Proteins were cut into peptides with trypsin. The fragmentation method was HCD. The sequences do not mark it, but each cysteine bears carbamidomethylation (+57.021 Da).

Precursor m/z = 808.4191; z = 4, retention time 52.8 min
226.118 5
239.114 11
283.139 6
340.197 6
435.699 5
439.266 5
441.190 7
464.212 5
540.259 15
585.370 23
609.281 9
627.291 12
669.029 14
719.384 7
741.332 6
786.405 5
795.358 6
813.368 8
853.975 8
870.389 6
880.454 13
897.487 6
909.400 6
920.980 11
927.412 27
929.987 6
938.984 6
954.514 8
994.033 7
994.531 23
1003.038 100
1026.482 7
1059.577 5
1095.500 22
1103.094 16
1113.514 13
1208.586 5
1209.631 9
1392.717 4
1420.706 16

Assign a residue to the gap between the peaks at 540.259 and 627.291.
The spacing of 87.032 matches serine (S), whose residue mass is 87.032.

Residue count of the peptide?
Peptide length = 31 residues.

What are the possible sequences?
HTAMVSWGGVSIPNSPFRVNVGAGSHPNKVK
Posterior probability: 99%
Other possibilities: nothing close

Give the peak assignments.
y5 (585.370), y10 (994.531), y16 2+ (853.975), y17 2+ (897.487), y18 2+ (954.514), y19 2+ (1003.038), y19 3+ (669.029), y20 2+ (1059.577), y21 2+ (1103.094), b2 (239.114), b4 (441.190), b5 (540.259), b6 (627.291), b7 (813.368), b8 (870.389), b8 2+ (435.699), b9 (927.412), b9 2+ (464.212), b10 (1026.482), b11 (1113.514), y19-H2O 2+ (994.033), b6-H2O (609.281), b7-H2O (795.358), b9-H2O (909.400), b11-H2O (1095.500), b12-H2O (1208.586), PNK internal (340.197), PNKV internal (439.266)

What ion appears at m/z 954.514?
Identity of m/z 954.514: y18 2+ - the last 18 residues (NSPFRVNVGAGSHPNKVK), charge 2+.

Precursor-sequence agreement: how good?
The calculated value is m/z 808.4215, and the resulting error is -2.9 ppm.

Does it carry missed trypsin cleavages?
The missed-cleavage count is 2, with no cut after R18 and K29.